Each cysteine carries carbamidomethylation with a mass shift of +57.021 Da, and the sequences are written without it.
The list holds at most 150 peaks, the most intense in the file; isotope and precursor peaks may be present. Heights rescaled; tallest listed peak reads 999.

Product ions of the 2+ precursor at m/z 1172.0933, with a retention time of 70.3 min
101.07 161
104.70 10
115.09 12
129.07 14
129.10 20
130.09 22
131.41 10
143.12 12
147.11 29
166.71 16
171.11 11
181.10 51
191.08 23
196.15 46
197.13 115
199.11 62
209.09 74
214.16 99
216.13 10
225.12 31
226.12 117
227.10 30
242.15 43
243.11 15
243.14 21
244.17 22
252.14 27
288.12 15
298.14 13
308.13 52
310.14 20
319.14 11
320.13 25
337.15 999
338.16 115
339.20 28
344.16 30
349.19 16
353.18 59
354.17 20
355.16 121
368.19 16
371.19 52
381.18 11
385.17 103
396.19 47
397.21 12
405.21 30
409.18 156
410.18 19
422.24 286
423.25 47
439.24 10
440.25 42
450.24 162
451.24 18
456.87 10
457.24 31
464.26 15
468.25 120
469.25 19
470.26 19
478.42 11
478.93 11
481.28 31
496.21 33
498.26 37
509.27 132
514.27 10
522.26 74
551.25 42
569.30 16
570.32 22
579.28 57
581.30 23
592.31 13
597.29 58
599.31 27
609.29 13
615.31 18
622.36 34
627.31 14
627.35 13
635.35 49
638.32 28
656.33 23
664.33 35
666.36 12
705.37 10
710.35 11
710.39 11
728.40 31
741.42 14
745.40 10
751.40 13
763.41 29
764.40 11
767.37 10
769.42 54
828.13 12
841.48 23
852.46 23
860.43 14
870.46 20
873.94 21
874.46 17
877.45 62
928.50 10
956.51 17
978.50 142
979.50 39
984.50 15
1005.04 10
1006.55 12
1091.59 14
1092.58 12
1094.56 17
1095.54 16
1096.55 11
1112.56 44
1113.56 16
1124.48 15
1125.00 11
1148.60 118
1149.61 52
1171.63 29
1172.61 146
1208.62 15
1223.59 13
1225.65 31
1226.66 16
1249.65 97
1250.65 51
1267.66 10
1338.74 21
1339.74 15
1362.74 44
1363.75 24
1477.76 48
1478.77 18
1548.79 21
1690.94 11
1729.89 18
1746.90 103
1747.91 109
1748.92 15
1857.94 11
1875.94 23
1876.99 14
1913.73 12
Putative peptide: EPQIEPTADLTGITNQ[Deamidated]LITCK
How sure: fairly high, 95%
Error: +1.9 ppm; Explained intensity: 59%; Source protein: Titin (TTN, Q8WZ42); Location: 29567-29587; Measured neutral mass: 2342.172 Da; Stretches of unproven order: E1-P2, P6-T7, Q16-C20
Fragment ions: 147.11 = y1, 763.41 = y6, 877.45 = y7, 978.50 = y8, 1091.59 = y9, 1148.60 = y10, 1249.65 = y11, 1362.74 = y12, 1477.76 = y13, 1548.79 = y14, 1746.90 = y16, 1875.94 = y17, 227.10 = b2, 355.16 = b3, 468.25 = b4, 597.29 = b5, 129.10 = y1-H2O, 130.09 = y1-NH3, 745.40 = y6-H2O, 860.43 = y7-NH3, 1729.89 = y16-NH3, 1857.94 = y17-H2O, 209.09 = b2-H2O, 337.15 = b3-H2O, 450.24 = b4-H2O, 579.28 = b5-H2O, 199.11 = a2, 440.25 = a4, 569.30 = a5, 143.12 = int. GI-CO, 171.11 = int. GI, 214.16 = int. QI-CO, 225.12 = int. IE-H2O, 226.12 = int. PQ, 242.15 = int. QI, 243.14 = int. IE, 288.12 = int. TAD, 339.20 = int. PQI, 353.18 = int. QIE-H2O, 371.19 = int. QIE, 385.17 = int. PTAD, 470.26 = int. NQ[Deamidated]LI, 498.26 = int. PTADL, 599.31 = int. PTADLT, 101.07 = immonium Q, 338.16 = b3-H2O 13C, 451.24 = b4-H2O 13C, 469.25 = b4 13C, 979.50 = y8 13C, 1092.58 = y9 13C, 1149.61 = y10 13C, 1250.65 = y11 13C, 1363.75 = y12 13C, 1478.77 = y13 13C, 1747.91 = y16 13C, 1748.92 = y16 13C2

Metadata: Sample source (organism): Homo sapiens. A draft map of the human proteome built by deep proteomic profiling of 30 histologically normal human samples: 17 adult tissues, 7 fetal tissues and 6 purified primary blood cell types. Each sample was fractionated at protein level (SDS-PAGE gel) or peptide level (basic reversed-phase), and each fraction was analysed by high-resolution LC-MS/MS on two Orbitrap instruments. Protease used: trypsin. The method of fragmentation was HCD.